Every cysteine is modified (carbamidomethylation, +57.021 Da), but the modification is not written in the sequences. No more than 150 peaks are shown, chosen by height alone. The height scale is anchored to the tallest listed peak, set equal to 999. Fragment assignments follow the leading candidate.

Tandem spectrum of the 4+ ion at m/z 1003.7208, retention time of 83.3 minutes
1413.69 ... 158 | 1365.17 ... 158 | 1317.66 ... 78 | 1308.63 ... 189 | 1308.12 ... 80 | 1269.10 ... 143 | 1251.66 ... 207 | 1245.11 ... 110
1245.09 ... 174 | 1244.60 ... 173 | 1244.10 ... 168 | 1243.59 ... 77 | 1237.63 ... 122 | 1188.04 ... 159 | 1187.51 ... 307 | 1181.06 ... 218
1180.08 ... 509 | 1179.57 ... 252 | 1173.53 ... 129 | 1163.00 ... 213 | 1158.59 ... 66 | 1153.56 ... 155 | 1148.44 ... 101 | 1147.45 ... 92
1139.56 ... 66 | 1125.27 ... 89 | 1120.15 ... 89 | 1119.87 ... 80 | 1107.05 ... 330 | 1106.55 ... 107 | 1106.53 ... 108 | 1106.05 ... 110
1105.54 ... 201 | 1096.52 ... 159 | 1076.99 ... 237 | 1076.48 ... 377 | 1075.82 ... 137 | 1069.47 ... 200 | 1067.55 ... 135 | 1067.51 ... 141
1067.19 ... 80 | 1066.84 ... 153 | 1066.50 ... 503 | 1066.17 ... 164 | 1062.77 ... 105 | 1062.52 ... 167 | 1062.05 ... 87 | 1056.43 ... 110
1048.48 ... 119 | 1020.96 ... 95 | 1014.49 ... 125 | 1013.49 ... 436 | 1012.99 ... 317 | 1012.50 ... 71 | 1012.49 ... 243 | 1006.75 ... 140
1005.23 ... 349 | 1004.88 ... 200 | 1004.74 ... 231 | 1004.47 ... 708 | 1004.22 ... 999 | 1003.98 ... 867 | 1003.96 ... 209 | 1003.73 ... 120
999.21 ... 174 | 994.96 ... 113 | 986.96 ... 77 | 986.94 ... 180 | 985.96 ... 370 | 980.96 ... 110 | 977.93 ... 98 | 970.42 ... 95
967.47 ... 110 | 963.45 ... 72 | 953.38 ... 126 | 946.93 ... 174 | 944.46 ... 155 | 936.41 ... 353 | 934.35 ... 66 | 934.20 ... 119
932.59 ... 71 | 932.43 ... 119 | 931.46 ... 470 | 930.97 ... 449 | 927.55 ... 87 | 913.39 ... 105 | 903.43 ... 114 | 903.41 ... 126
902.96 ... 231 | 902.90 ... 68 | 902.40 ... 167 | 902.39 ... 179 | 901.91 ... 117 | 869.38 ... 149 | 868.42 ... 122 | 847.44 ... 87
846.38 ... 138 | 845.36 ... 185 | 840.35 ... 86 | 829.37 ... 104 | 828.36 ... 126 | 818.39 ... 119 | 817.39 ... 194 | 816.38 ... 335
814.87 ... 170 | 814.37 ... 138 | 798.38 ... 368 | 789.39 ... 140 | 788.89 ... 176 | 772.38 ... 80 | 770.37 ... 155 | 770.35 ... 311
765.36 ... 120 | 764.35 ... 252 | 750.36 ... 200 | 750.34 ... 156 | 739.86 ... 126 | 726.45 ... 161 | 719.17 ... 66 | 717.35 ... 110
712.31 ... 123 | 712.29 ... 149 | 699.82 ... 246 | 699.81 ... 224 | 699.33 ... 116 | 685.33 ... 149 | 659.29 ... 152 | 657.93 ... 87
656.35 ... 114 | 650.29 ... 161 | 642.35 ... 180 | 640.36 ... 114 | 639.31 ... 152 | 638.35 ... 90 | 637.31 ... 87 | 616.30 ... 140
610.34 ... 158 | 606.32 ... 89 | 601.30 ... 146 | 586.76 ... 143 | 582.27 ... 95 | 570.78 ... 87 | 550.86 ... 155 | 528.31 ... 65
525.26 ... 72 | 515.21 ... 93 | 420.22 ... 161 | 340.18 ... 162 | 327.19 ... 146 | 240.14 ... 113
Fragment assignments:
mz,ion
610.34,y6
770.37,y7
1243.59,y12
788.89,y15++
930.97,y18++
1012.49,y19++
1062.05,y20++
1105.54,y21++
1308.12,y24++
1066.17,y30+++
656.35,b6
816.38,b7
1187.51,b11
699.33,b13++
828.36,b15++
901.91,b16++
994.96,b18++
1076.48,b19++
1139.56,y11-NH3
240.14,b2-H2O
525.26,b5-H2O
638.35,b6-H2O
798.38,b7-H2O
936.41,b17-H2O++
985.96,b18-H2O++
999.21,prec-H2O++++
1003.73,prec++++
340.18,int PLE
582.27,int PGGCPL
789.39,y15++ isotope
817.39,b7 isotope
818.39,b7 2nd isotope
1012.99,y19++ isotope
1013.49,y19++ 2nd isotope
1066.50,y30+++ isotope
1066.84,y30+++ 2nd isotope
1076.99,b19++ isotope
1106.05,y21++ isotope
1106.55,y21++ 2nd isotope
1308.63,y24++ isotope
Likeliest peptide: EKADVLCPGGCPLEEFSVYGNIVYASVSSICGAAVHR
Confidence: good
Formula: C174H271N47O56S3
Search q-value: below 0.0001
Observed mass: 4010.854 Da
Stretches of unproven order: E1-L6, P8-C11, P12-L13, G20-I22, V23-A25, S26-I30, G32-R37

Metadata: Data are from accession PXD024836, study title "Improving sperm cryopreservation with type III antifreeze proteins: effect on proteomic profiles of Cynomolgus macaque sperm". Experimental condition: organism: Macaca fascicularis; material: sperm. Digestion: trypsin. The mass spectrometer used for acquisition was timsTOF Pro.